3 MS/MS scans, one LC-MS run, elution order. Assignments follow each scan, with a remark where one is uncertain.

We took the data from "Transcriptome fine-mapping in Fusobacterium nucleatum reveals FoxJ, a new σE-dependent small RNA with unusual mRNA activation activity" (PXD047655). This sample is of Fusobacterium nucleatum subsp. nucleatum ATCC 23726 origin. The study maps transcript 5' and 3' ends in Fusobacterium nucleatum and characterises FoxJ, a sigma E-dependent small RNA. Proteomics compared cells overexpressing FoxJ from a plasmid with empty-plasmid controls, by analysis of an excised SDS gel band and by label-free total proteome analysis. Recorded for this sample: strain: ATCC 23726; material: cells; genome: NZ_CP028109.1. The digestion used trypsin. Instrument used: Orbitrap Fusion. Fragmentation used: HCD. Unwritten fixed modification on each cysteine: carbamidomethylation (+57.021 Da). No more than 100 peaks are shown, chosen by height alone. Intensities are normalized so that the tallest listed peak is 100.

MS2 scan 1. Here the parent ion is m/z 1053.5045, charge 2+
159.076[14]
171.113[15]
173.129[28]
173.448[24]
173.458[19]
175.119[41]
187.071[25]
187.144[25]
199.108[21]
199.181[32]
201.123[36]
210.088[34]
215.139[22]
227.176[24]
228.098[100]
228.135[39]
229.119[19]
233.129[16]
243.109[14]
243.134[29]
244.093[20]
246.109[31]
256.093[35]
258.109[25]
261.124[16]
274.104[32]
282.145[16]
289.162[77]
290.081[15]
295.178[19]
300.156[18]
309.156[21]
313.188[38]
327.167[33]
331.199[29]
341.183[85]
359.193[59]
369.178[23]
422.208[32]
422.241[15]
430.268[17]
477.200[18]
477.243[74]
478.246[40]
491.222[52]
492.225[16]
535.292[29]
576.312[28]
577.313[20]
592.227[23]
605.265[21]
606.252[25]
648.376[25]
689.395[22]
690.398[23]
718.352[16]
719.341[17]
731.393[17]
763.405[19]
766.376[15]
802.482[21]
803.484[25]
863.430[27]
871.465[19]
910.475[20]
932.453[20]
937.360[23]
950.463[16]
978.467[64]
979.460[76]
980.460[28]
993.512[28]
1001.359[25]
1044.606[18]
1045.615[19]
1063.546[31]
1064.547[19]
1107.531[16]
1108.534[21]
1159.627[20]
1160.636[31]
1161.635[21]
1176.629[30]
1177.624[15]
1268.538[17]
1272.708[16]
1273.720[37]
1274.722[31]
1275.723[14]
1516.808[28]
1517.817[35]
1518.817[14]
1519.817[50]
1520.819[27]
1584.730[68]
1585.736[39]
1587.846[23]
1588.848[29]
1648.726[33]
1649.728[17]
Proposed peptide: GSTIVPTYDDM[+15.9949]FDILSGMK
Confidence: probable
Explained intensity: 23%
Residues the ladder does not order: G1-T3, P6-M11, S16-K19
Marked peaks: 422.208: y4 | 535.292: y5 | 648.376: y6 | 763.405: y7 | 910.475: y8 | 1648.726: y14 | 246.109: b3 | 359.193: b4 | 261.124: y2-NH3 | 993.512: y9-CH4SO | 1108.534: y10-CH4SO | 1584.730: y14-CH4SO | 228.098: b3-H2O | 341.183: b4-H2O | 331.199: a4 | 1585.736: y14-CH4SO M+1 | 1649.728: y14 M+1

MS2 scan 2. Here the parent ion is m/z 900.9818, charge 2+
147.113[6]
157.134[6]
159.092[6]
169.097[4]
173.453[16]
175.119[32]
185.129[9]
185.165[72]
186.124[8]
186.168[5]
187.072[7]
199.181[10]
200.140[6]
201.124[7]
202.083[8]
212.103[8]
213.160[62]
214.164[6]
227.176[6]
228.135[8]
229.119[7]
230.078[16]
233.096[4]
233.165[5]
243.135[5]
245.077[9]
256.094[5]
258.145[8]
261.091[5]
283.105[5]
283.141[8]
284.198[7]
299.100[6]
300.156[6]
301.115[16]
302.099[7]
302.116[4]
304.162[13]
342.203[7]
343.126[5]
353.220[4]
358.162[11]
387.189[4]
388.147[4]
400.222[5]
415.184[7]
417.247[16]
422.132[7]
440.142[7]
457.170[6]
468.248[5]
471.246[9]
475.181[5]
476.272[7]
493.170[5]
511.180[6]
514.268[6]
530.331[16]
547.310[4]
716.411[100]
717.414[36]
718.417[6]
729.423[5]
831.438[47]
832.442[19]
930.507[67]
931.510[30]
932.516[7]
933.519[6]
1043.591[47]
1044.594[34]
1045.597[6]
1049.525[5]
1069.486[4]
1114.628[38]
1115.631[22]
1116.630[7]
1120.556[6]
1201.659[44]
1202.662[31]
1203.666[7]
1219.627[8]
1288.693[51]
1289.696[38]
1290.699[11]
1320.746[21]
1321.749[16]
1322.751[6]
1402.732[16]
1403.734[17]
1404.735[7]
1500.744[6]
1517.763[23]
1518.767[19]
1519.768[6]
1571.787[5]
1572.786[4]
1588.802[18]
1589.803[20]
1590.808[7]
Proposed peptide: VLAN[+0.9840]NSSAIVDWLIER
Confidence: possible
Also possible: VLANN[+0.9840]SSAIVDWLIER (possible)
Localization is not certain.
Marked peaks, assuming the first: 175.119: y1 | 304.162: y2 | 417.247: y3 | 530.331: y4 | 716.411: y5 | 831.438: y6 | 930.507: y7 | 1043.591: y8 | 1114.628: y9 | 1201.659: y10 | 1288.693: y11 | 1402.732: y12 | 1517.763: y13 | 1588.802: y14 | 213.160: b2 | 284.198: b3 | 400.222: y3-NH3 | 1500.744: y13-NH3 | 1571.787: y14-NH3 | 185.165: a2 | 157.134: LA-CO internal | 185.129: LA internal | 187.072: AN[+0.9840] internal | 199.181: LI-CO internal | 202.083: NS internal | 227.176: LI internal | 230.078: N[+0.9840]N internal | 243.135: IE internal | 300.156: LAN[+0.9840] internal | 301.115: AN[+0.9840]N internal | 302.116: DW internal | 388.147: AN[+0.9840]NS internal | 514.268: IVDW internal | 159.092: immonium W | 186.168: a2 M+1 | 214.164: b2 M+1 | 717.414: y5 M+1 | 718.417: y5 M+2 | 832.442: y6 M+1 | 931.510: y7 M+1 | 932.516: y7 M+2 | 933.519: y7 M+3 | 1044.594: y8 M+1 | 1045.597: y8 M+2 | 1115.631: y9 M+1 | 1116.630: y9 M+2 | 1202.662: y10 M+1 | 1203.666: y10 M+2 | 1289.696: y11 M+1 | 1290.699: y11 M+2 | 1403.734: y12 M+1 | 1404.735: y12 M+2 | 1518.767: y13 M+1 | 1519.768: y13 M+2 | 1572.786: y14-NH3 M+1 | 1589.803: y14 M+1 | 1590.808: y14 M+2

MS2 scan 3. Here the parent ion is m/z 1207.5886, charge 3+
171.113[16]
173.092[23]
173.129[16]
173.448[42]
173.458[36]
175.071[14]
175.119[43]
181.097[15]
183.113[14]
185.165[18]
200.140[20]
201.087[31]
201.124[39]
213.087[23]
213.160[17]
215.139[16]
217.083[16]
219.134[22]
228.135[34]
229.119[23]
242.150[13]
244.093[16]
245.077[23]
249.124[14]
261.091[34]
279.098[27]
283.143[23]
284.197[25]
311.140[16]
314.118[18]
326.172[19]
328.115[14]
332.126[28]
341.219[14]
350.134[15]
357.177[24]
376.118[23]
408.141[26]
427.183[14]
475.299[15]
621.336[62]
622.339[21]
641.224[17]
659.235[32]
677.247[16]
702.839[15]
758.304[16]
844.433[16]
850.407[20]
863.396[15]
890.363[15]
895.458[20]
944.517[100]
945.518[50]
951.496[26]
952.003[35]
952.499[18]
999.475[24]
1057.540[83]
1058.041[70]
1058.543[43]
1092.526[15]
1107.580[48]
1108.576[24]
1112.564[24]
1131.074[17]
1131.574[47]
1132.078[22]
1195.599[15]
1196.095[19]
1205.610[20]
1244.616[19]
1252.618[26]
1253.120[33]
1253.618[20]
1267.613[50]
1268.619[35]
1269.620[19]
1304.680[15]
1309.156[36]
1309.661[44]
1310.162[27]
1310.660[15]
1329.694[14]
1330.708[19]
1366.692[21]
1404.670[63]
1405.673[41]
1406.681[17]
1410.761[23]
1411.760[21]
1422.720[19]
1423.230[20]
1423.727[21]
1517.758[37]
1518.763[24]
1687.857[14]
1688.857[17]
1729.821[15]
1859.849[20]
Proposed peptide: EAMEDTVNILNEFPDITGILHCYPGSVETAKR with an M+1 precursor
Confidence: confident
Explained intensity: 60%
Residues the ladder does not order: E1-A2, E4-T6, P14-D15, I16-T17, G18-I19, P24-E28, T29-K31
Marked peaks: 175.119: y1 | 475.299: y4 | 944.517: y9 | 1107.580: y10 | 1267.613: y11 | 1404.670: y12 | 702.839: y12²⁺ | 1517.758: y13 | 1687.857: y15 | 844.433: y15²⁺ | 951.496: y17²⁺ | 1057.540: y19²⁺ | 1131.074: y20²⁺ | 1195.599: y21²⁺ | 1252.618: y22²⁺ | 1309.156: y23²⁺ | 1422.720: y25²⁺ | 201.087: b2 | 332.126: b3 | 677.247: b6 | 890.363: b8 | 314.118: b3-H2O | 659.235: b6-H2O | 758.304: b7-H2O | 173.092: a2 | 284.197: GIL internal | 326.172: PDI internal | 341.219: NIL internal | 357.177: LNE internal | 376.118: MED internal | 945.518: y9 M+1 | 952.003: y17²⁺ M+1 | 952.499: y17²⁺ M+2 | 1058.041: y19²⁺ M+1 | 1058.543: y19²⁺ M+2 | 1108.576: y10 M+1 | 1131.574: y20²⁺ M+1 | 1132.078: y20²⁺ M+2 | 1196.095: y21²⁺ M+1 | 1253.120: y22²⁺ M+1 | 1253.618: y22²⁺ M+2 | 1268.619: y11 M+1 | 1269.620: y11 M+2 | 1309.661: y23²⁺ M+1 | 1310.162: y23²⁺ M+2 | 1310.660: y23²⁺ M+3 | 1405.673: y12 M+1 | 1406.681: y12 M+2 | 1423.230: y25²⁺ M+1 | 1423.727: y25²⁺ M+2 | 1518.763: y13 M+1 | 1688.857: y15 M+1